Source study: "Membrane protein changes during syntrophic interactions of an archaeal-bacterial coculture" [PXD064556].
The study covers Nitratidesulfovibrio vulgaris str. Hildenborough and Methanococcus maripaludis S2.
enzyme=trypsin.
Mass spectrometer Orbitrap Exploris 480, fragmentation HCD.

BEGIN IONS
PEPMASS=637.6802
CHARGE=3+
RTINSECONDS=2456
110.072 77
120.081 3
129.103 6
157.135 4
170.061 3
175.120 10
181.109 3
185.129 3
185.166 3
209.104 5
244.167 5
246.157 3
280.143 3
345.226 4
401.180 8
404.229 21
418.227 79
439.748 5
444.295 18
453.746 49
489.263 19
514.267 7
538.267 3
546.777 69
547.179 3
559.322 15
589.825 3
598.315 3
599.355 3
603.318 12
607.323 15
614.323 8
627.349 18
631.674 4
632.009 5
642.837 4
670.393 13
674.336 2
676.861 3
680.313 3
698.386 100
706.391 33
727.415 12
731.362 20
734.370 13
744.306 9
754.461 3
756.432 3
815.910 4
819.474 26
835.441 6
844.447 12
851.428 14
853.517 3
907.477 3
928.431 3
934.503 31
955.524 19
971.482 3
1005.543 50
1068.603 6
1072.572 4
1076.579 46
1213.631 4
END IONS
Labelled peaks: 175.120 -> y1 +R, 246.157 -> y2 +A, 345.226 -> y3 +V, 444.295 -> y4 +V, 559.322 -> y5 +D, 706.391 -> y6 +F, 819.474 -> y7 +L, 934.503 -> y8 +D, 1005.543 -> y9 +A, 1076.579 -> y10 +A, 1213.631 -> y11 +H, 607.323 -> y11²⁺, 642.837 -> y12²⁺ +A, 401.180 -> b3 +RED, 514.267 -> b4 +L, 627.349 -> b5 +L, 698.386 -> b6 +A, 835.441 -> b7 +H, 418.227 -> b7²⁺, 453.746 -> b8²⁺ +A, 489.263 -> b9²⁺ +A, 546.777 -> b10²⁺ +D, 603.318 -> b11²⁺ +L, 676.861 -> b12²⁺ +F, 734.370 -> b13²⁺ +D, 598.315 -> y11-H2O²⁺, 538.267 -> b10-NH3²⁺, 599.355 -> a5, 670.393 -> a6, 631.674 -> precursor-H2O³⁺, 157.135 -> int(LA-CO), 181.109 -> int(AH-CO), 185.129 -> int(LA), 209.104 -> int(AH), 280.143 -> int(AHA), 110.072 -> imm(H), 120.081 -> imm(F), 632.009 -> precursor-H2O³⁺+i
Call: REDLLAHAADLFDVVAR, probability 0.99
PTMs: none
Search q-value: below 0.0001
Protein match: Quinone oxidoreductase (qor, Q727V0)
Residues: 273-289